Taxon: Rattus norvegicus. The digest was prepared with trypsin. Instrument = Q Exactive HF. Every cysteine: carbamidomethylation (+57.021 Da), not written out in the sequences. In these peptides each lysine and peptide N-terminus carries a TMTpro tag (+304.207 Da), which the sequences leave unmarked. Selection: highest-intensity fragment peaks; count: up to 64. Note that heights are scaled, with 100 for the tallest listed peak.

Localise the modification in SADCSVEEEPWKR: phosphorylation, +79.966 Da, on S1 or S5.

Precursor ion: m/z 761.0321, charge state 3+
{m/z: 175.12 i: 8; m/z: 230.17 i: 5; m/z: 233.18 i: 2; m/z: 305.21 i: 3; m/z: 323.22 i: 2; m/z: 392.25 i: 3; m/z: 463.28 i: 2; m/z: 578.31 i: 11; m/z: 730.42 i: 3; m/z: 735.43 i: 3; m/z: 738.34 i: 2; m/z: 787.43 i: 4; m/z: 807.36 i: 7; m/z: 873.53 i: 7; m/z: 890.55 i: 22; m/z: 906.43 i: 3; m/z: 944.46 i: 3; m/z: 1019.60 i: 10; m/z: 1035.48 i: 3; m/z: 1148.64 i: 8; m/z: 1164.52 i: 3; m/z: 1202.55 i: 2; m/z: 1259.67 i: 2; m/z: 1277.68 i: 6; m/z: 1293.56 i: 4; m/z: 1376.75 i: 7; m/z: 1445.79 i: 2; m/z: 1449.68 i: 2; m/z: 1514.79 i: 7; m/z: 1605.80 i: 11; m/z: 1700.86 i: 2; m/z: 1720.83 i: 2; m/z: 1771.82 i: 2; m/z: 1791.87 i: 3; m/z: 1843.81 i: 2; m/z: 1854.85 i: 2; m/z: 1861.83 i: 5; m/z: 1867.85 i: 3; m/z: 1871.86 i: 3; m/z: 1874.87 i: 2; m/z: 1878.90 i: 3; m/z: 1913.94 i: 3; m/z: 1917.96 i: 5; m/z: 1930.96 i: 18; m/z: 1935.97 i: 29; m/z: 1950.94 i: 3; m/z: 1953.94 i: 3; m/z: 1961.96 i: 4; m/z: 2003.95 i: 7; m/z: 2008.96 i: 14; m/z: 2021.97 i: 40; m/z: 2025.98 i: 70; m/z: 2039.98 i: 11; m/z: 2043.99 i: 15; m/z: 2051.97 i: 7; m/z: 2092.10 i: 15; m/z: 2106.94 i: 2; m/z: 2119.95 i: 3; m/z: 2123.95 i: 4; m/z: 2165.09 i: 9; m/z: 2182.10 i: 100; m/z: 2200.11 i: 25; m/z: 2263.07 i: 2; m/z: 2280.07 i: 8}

The peptide is SADCS[+79.9663]VEEEPWKR; the site is S5. Ion evidence (b1 at 392.25, b3 at 578.31 and b4 at 738.34) fits S5, not S1.

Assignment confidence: 0.99
Annotation: 890.55 -> y4, 578.31 -> b3, 1605.80 -> y10-H3PO4, 1019.60 -> y5, 1148.64 -> y6, 175.12 -> y1, 873.53 -> y4-NH3, 807.36 -> b5-H3PO4, 1376.75 -> y8, 1277.68 -> y7, 1293.56 -> b9-H3PO4, 906.43 -> b6-H3PO4, 392.25 -> b1, 305.21 -> whole tag, 1791.87 -> y12-H3PO4, 1164.52 -> b8-H3PO4, 1035.48 -> b7-H3PO4, 738.34 -> b4, 1720.83 -> y11-H3PO4, 463.28 -> b2, 1259.67 -> y7-H2O